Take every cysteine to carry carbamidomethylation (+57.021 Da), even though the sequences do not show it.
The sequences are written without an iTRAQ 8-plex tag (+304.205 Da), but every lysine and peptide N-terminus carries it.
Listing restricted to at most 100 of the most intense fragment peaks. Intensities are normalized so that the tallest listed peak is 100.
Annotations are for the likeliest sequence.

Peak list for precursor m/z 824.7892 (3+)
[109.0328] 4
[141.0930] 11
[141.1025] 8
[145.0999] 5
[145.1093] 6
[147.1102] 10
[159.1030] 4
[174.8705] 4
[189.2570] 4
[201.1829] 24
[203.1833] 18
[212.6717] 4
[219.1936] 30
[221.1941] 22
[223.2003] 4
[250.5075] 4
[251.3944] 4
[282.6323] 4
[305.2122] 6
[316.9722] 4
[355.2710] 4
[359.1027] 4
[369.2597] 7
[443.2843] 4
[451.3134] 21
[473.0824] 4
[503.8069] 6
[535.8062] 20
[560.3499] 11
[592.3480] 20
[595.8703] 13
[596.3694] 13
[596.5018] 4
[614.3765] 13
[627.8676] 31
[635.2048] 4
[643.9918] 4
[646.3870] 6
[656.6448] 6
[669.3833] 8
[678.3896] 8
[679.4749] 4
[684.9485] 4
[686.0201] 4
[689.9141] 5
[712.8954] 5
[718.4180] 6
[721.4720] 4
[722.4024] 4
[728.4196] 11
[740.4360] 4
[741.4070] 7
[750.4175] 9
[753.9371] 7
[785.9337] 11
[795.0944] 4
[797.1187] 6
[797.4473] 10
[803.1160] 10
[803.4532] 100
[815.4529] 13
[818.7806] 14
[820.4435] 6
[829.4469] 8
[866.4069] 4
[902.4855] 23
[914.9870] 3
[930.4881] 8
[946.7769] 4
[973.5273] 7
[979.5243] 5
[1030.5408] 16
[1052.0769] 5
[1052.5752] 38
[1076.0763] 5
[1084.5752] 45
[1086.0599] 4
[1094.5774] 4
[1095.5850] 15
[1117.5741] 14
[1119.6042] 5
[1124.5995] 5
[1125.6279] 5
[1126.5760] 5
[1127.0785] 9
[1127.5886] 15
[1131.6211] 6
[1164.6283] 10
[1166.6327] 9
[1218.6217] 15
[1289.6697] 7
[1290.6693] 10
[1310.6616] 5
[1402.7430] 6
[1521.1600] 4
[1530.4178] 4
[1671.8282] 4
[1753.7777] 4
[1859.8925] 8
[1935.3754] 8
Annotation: y1 +K 451.3134, y2 +Y 614.3765, y3 +N 728.4196, y4 +S 815.4529, y5 +S 902.4855, y6 +A 973.5273, y7 +G 1030.5408, y8 +S 1117.5741, y9 +T 1218.6217, y10 +A 1289.6697, y11 +L 1402.7430, b1++ +K 369.2597, b4++ +M(+15.99)GE 535.8062, b5++ +L 592.3480, b6++ +A 627.8676, b7++ +T 678.3896, b9++ +SG 750.4175, b10++ +A 785.9337, b11++ +S 829.4469, y2-H2O 596.3694, y4-H2O 797.4473, y14-CH4SO 1671.8282, b7-H2O++ 669.3833, b8-H2O++ 712.8954, b9-H2O++ 741.4070, b11-H2O++ 820.4435, prec-CH4SO+++ 803.4532, prec-H2O+++ 818.7806, cleaved tag 305.2122, y10 isotope 1290.6693
Match: KM(+15.99)GELATSGASSNYK
Match probability: 99%
Calculated mass: 2471.3458 Da
Error: -0.0 ppm
Share of listed intensity explained: 45%

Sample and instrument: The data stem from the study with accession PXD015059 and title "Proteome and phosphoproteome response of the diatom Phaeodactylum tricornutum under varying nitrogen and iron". Sample origin: Phaeodactylum tricornutum. Sample details: material: cells; fraction: fraction 2. Instrument for these spectra: LTQ Orbitrap Velos.